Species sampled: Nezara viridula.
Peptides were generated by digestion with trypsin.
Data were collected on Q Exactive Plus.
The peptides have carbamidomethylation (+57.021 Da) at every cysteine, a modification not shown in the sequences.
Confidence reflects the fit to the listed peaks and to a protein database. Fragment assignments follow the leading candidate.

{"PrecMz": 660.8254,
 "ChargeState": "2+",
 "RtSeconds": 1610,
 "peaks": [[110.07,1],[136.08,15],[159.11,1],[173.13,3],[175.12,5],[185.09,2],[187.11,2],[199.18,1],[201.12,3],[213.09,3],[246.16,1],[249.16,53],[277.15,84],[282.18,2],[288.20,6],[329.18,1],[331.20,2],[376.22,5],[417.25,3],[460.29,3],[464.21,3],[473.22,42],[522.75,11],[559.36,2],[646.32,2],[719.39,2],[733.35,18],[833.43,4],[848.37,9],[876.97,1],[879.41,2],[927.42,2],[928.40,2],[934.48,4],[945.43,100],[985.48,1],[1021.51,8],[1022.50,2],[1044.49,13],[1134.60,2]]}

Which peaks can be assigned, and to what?
175.12 y1+; 288.20 y2+; 417.25 y3+; 646.32 y5+; 733.35 y6+; 848.37 y7+; 945.43 y8+; 473.22 y8++; 1044.49 y9+; 522.75 y9++; 277.15 b2+; 376.22 b3+; 927.42 y8-H2O+; 928.40 y8-NH3+; 464.21 y8-H2O++; 249.16 a2+; 185.09 internal PD-CO; 213.09 internal PD; 136.08 imm(Y)

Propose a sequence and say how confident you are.
* YLVPDSNDEIR (0.99)
Likely interfering peptide: VSLSTNCVTIAR, charge 2, m/z 660.85; its peaks: 187.11 b2+; 246.16 y2+; 460.29 y4+; 559.36 y5+; 719.39 y6+; 833.43 y7+; 934.48 y8+; 1021.51 y9+; 1134.60 y10+